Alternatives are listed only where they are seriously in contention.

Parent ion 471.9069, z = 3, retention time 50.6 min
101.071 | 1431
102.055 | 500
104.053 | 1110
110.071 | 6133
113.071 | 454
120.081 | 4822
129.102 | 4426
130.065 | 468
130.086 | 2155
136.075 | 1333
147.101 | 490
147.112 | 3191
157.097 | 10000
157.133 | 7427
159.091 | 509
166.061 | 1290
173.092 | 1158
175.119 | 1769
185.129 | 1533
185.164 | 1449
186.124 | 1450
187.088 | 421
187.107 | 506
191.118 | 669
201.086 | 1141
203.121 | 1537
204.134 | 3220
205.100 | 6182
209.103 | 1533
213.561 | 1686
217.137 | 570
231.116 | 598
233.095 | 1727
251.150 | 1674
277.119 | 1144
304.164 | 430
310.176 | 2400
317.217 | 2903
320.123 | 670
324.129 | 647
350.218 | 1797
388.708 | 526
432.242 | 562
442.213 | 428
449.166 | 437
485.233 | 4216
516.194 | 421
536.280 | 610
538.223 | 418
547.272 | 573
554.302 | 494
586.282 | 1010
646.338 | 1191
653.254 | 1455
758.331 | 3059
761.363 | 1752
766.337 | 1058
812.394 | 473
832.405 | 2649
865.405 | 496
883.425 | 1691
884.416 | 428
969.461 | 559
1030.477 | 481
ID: TMVIHADVDDLGK [99%]
Mods: none; Calculated monoisotopic mass: 1412.6970 Da; Error: +1.3 ppm; Observed mass: 1412.699 Da
Peaks accounted for:
104.05  imm(M)
110.07  imm(H)
129.10  y1-H2O
130.09  y1-NH3
147.11  y1
186.12  y2-H2O
187.11  y2-NH3
204.13  y2
205.10  a2
233.10  b2
304.16  a3
317.22  y3
324.13  int HAD
350.22  int VIH
432.24  y4
485.23  y9++
547.27  y5
646.34  y6
761.36  y7
832.41  y8
969.46  y9

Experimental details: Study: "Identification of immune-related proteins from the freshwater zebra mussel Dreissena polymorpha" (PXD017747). The sample was taken from Dreissena polymorpha. The protease used was trypsin. MS used: Q Exactive HF.